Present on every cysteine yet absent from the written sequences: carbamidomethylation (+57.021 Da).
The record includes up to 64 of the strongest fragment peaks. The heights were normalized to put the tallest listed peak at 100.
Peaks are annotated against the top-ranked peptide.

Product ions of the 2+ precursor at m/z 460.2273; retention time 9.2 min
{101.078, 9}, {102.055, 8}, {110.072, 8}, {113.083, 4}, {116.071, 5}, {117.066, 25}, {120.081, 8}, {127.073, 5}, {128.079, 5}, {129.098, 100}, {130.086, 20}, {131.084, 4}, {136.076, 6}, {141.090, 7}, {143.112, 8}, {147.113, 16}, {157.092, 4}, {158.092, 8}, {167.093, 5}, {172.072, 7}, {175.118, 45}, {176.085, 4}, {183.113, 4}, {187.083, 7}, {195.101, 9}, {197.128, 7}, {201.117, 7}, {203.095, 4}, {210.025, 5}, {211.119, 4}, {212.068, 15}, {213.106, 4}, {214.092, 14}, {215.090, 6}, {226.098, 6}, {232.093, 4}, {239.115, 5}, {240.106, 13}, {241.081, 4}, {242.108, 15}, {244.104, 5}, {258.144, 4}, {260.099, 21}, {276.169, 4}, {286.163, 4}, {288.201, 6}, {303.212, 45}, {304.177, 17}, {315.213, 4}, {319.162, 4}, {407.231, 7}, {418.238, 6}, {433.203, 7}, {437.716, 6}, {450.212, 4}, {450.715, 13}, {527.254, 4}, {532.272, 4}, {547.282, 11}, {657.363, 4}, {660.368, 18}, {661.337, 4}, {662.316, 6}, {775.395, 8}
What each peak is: 102.055 -> immonium E, 130.086 -> y1-NH3, 131.084 -> a2, 147.113 -> y1, 258.144 -> b3, 303.212 -> y2, 418.238 -> y3, 547.282 -> y4, 662.316 -> y5
Proposed sequence: SAVDEDRK [99%]
Mass error: -0.7 ppm; Bond coverage: 5 of 7; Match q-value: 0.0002; Source protein: Cullin-2 (CUL2, Q13617); Location: 670-677; Taxon: Homo sapiens; Precursor neutral mass: 918.440 Da

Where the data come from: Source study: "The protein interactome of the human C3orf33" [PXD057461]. The sample material stems from Homo sapiens. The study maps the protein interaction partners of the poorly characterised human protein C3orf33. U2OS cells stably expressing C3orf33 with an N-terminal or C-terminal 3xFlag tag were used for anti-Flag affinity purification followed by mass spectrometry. Digestion protease: trypsin. Analysis was carried out on Q Exactive.